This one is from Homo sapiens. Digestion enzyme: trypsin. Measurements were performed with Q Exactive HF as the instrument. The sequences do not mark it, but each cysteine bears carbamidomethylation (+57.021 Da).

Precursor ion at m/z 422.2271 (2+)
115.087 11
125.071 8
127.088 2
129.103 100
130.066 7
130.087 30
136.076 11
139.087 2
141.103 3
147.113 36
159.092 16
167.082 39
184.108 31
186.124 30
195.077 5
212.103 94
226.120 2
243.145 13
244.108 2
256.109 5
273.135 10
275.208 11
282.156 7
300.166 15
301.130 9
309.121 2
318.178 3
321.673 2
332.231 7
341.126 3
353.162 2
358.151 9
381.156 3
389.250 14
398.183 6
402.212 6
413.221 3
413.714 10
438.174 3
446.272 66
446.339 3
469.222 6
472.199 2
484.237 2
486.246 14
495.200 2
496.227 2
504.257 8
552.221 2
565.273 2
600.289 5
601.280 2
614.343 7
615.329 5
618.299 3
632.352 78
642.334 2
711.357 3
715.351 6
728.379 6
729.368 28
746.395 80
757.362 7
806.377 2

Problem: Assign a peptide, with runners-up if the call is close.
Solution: PNWGGGKK
How sure: very strong

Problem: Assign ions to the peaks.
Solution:
| m/z | ion |
|---|---|
| 129.10 | y1-H2O |
| 130.09 | y1-NH3 |
| 147.11 | y1 |
| 159.09 | Imm-W |
| 184.11 | a2 |
| 186.12 | GK internal |
| 195.08 | b2-NH3 |
| 212.10 | b2 |
| 243.15 | GGK internal |
| 244.11 | WG internal |
| 273.14 | NW-CO internal |
| 275.21 | y2 |
| 300.17 | GGGK internal |
| 301.13 | NW internal |
| 332.23 | y3 |
| 358.15 | NWG internal |
| 381.16 | b3-NH3 |
| 389.25 | y4 |
| 398.18 | b3 |
| 413.22 | precursor-H2O^2 |
| 413.71 | precursor-NH3^2 |
| 438.17 | b4-NH3 |
| 446.27 | y5 |
| 495.20 | b5-NH3 |
| 552.22 | b6-NH3 |
| 615.33 | y6-NH3 |
| 632.35 | y6 |
| 729.37 | y7-NH3 |
| 746.40 | y7 |

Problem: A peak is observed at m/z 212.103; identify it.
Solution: The peak at m/z 212.103 is the ion b2, which here means the first 2 residues (PN), charge 1+.

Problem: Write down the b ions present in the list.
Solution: b2 and b3.

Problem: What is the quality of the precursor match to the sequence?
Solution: The error is -0.3 ppm, given a calculated m/z of 422.2272.